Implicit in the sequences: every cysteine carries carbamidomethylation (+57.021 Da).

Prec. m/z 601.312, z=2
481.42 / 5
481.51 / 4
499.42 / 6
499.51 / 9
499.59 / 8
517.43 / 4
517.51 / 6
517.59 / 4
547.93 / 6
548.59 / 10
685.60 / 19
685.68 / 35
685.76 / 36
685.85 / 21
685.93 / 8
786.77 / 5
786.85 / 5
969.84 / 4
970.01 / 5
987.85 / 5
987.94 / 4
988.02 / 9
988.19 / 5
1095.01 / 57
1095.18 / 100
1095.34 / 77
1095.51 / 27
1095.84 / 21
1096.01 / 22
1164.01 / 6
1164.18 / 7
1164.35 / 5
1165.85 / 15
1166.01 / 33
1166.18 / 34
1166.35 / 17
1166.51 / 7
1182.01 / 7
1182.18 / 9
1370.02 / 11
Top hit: LTNSTPGQDIR (prob. 0.55)
Precursor neutral mass: 1200.609 Da
Fragment ions:
685.76  y6+
499.51  b5-H2O+
517.51  b5+
786.77  y7+
987.85  y9+
969.84  y9-H2O+

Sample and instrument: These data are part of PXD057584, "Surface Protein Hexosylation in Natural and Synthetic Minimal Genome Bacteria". Species in the dataset: Mycoplasmoides genitalium G37 and Mycoplasma mycoides subsp. capri str. GM12. Sample conditions: strain: JCVI-Syn3A; material: membrane-enriched cell fraction; genotype: synthetic minimal genome; medium: SP4 medium with 3 mg/mL maltose; time: stationary phase; extract: trypsin/Lys-C digest, C18 cleanup. Cleavage enzyme: trypsin. Instrument: LTQ Orbitrap Velos Pro. MS2 resolution: low (0.5 m/z tolerance).